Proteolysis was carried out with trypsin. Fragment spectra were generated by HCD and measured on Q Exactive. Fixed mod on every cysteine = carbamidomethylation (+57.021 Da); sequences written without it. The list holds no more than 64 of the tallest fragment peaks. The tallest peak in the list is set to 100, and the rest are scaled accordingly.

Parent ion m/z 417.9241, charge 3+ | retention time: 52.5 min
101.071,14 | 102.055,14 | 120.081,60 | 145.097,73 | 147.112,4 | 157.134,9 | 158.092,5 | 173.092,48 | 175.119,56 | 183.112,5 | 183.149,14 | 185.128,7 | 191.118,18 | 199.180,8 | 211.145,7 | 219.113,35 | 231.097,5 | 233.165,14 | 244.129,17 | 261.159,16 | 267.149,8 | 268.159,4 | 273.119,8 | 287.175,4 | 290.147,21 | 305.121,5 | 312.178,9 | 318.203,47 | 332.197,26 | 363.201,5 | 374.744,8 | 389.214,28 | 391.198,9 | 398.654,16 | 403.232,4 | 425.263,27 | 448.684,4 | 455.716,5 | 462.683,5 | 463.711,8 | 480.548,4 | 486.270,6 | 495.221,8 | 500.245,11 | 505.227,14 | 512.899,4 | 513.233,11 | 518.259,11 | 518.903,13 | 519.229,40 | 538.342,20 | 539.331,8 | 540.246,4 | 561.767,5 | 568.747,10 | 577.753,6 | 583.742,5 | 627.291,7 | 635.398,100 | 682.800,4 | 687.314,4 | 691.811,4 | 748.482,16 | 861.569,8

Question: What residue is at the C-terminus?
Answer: Arginine, written R.

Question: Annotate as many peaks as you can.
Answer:
175.119: y1
312.178: y2
425.263: y3
538.342: y4
635.398: y5
318.203: y5++
748.482: y6
374.744: y6++
861.569: y7
173.092: b2
244.129: b3
391.198: b4
539.331: b10++
158.092: y1-NH3
486.270: b5-H2O
145.097: a2
363.201: a4
183.149: internal-LP-CO
191.118: internal-AF-CO
211.145: internal-LP
219.113: internal-AF
233.165: internal-FL-CO
261.159: internal-FL
332.197: internal-AFL
403.232: internal-AAFL
120.081: Imm-F

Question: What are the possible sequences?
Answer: TAAFLLPIIHR, secure, 99%

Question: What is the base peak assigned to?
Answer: m/z 635.398 = y5; the last 5 residues (PIIHR), charge 1+.

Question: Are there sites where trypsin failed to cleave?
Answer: No.

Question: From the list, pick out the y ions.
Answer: y1, y2, y3, y4, y5, y6 and y7.